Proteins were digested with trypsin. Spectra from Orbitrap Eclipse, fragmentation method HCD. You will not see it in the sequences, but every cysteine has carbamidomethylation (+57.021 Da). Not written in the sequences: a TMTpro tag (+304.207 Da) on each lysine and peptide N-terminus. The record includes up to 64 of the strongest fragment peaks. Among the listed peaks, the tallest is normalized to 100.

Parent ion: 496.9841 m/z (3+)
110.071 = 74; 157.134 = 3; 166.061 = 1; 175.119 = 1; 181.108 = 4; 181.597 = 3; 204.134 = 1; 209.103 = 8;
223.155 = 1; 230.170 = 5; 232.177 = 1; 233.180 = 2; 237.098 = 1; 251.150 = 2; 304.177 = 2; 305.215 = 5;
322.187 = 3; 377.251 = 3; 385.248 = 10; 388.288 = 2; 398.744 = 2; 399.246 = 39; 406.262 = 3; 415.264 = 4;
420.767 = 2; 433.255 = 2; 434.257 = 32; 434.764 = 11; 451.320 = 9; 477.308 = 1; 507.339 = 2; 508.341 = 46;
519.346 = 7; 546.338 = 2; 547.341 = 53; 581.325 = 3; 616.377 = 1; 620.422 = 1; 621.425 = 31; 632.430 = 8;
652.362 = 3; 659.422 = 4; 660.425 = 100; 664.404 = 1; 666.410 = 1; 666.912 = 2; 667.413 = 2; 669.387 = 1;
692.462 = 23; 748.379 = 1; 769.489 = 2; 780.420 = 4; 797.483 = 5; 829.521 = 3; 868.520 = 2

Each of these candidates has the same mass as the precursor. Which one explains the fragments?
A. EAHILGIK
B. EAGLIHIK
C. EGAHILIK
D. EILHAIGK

EILHAIGK, candidate D.

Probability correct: 99%
Assigned peaks: b3 at 660.425, H immonium at 110.071, b2 at 547.341, y2 at 508.341, b4 2+ at 399.246, b1 at 434.257, y3 at 621.425, y4 at 692.462, b5 2+ at 434.764, y1 at 451.320, a3 at 632.430, int. HA at 209.103, a2 at 519.346, b4 at 797.483, whole tag at 305.215, int. HA-CO at 181.108, y5 2+ at 415.264, y5 at 829.521, a1 at 406.262, int. LHA at 322.187, b5 at 868.520, a4 at 769.489, int. LH at 251.150, int. LH-CO at 223.155